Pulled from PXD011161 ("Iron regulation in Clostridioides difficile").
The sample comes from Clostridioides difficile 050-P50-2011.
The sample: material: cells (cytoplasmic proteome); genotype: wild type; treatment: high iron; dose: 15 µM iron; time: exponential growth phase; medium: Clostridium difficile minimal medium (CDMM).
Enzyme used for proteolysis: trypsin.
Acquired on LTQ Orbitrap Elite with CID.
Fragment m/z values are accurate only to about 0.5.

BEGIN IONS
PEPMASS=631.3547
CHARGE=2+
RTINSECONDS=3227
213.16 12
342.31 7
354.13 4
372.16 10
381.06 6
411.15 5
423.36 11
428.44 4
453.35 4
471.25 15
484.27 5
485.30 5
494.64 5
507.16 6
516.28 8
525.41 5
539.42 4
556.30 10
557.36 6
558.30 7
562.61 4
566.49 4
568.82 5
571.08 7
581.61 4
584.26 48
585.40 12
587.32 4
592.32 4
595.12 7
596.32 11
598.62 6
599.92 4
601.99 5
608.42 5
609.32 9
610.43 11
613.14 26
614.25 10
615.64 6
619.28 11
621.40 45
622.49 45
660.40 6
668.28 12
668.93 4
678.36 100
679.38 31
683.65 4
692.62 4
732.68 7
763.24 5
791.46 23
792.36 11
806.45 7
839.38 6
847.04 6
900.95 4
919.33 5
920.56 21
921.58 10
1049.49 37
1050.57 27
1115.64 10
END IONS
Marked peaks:
m/z 423.36: y(3)
m/z 621.40: y(5)
m/z 678.36: y(6)
m/z 791.46: y(7)
m/z 920.56: y(8)
m/z 1049.49: y(9)
m/z 525.41: y(9)^2
m/z 213.16: b(2)
m/z 342.31: b(3)
m/z 471.25: b(4)
m/z 584.26: b(5)
m/z 839.38: b(8)
m/z 1115.64: b(10)
m/z 660.40: y(6)-18
m/z 453.35: b(4)-18
m/z 556.30: a(5)
m/z 622.49: prec-18^2
m/z 585.40: b(5)+i
m/z 679.38: y(6)+i
m/z 792.36: y(7)+i
m/z 921.58: y(8)+i
m/z 1050.57: y(9)+i
Top hit: VLEELGPTYIK, probability 99%
Modified residues: none; Elemental formula: C59H96N12O18; Share of listed intensity explained: 64%; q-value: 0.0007; Observed mass: 1260.695 Da; Residues whose order the peaks leave open: V1-L2, P7-T8, Y9-I10